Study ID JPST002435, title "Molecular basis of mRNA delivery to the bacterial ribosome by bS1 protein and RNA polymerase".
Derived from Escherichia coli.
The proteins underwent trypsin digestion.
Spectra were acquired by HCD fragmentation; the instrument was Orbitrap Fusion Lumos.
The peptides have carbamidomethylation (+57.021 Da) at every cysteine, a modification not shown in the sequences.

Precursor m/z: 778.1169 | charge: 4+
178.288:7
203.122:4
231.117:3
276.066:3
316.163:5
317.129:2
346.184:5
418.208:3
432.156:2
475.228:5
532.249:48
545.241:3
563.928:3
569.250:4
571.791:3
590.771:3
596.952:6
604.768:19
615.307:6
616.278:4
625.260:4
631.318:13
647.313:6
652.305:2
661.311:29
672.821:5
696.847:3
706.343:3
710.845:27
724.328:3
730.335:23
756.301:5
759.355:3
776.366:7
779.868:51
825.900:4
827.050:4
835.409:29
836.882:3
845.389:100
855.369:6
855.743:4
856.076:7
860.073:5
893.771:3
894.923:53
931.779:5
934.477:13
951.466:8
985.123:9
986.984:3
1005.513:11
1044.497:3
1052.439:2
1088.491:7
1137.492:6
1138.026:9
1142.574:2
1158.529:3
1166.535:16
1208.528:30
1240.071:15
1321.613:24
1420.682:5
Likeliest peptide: GVCDLADKYDALVMVDDSHAVGFVGENGR (confidence 99%)
Formula: C132H205N37O46S2 | Theoretical neutral mass: 3108.4281 Da | Precursor error: +3.3 ppm | Bond coverage: 23 of 28 | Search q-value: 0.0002 | Organism: Escherichia coli
Peak identities:
178.288:7 [?]
203.122:4 [int(VM-CO)]
231.117:3 [int(VM)]
276.066:3 [int(CD)]
316.163:5 [y6^2]
317.129:2 [b3]
346.184:5 [y3]
418.208:3 [y8^2]
432.156:2 [b4]
475.228:5 [y4]
532.249:48 [y5]
545.241:3 [b5]
563.928:3 [y16^3]
569.250:4 [b10^2]
571.791:3 [y11^2]
590.771:3 [?]
596.952:6 [y17^3]
604.768:19 [b11^2]
615.307:6 [y12^2]
616.278:4 [b6]
625.260:4 [?]
631.318:13 [y6]
647.313:6 [?]
652.305:2 [b12-H2O^2]
661.311:29 [b12^2]
672.821:5 [y13^2]
696.847:3 [?]
706.343:3 [?]
710.845:27 [b13^2]
724.328:3 [?]
730.335:23 [y14^2]
756.301:5 [?]
759.355:3 [?]
776.366:7 [b14^2]
779.868:51 [y15^2]
825.900:4 [b15^2]
827.050:4 [b23^3]
835.409:29 [y8]
836.882:3 [y16-NH3^2]
845.389:100 [y16^2]
855.369:6 [?]
855.743:4 [y24^3]
856.076:7 [y24^3 isotope]
860.073:5 [b24^3]
893.771:3 [?]
894.923:53 [y17^2]
931.779:5 [y26^3]
934.477:13 [y9]
951.466:8 [y18^2]
985.123:9 [y27^3]
986.984:3 [y19^2]
1005.513:11 [y10]
1044.497:3 [y20^2]
1052.439:2 [?]
1088.491:7 [b20^2]
1137.492:6 [b10]
1138.026:9 [b21^2]
1142.574:2 [y11]
1158.529:3 [?]
1166.535:16 [b22^2]
1208.528:30 [b11]
1240.071:15 [b23^2]
1321.613:24 [b12]
1420.682:5 [b13]